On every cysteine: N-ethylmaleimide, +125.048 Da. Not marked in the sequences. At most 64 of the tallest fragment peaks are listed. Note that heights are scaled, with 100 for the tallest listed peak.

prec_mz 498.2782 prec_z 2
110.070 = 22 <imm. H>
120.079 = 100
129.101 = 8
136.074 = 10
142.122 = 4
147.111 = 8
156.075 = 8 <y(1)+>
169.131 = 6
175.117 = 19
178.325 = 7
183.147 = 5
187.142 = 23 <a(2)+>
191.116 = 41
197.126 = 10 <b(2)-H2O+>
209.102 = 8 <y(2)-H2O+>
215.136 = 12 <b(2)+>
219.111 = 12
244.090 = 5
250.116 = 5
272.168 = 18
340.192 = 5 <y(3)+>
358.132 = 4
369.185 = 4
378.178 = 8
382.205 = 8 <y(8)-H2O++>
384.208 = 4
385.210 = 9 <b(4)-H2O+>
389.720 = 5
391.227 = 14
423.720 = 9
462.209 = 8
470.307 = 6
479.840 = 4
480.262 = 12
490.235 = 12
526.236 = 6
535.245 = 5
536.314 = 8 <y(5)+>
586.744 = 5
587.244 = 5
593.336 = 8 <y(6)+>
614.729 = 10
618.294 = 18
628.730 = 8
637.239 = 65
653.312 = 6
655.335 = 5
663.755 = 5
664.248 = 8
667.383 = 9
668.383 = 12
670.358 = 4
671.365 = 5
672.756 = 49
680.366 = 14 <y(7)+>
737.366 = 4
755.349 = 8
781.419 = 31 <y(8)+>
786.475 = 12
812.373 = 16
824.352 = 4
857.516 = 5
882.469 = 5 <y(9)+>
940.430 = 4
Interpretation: LTTSGPVLAH
Match confidence: confident, 99%
PTMs: none
Chemical formula: C44H74N12O14
Mass error: -2.9 ppm
Bonds covered: 7 of 9
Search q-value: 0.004
Precursor neutral mass: 994.542 Da
Specificity: one end was not made by the enzyme
Order not fixed by the main ion series: P6-V7, L8-A9

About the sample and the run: Species listed for the study: Yarrowia lipolytica and Rhodotorula toruloides. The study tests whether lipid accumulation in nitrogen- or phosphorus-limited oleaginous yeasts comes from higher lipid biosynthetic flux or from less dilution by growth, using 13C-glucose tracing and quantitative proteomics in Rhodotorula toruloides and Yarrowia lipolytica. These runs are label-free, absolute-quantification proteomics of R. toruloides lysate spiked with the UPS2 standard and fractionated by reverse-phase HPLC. Sample details: strain: IFO0880; material: cells; method: label-free data-dependent acquisition, Orbitrap Fusion Lumos. The protein sample was treated with trypsin for digestion. Fragmented by HCD.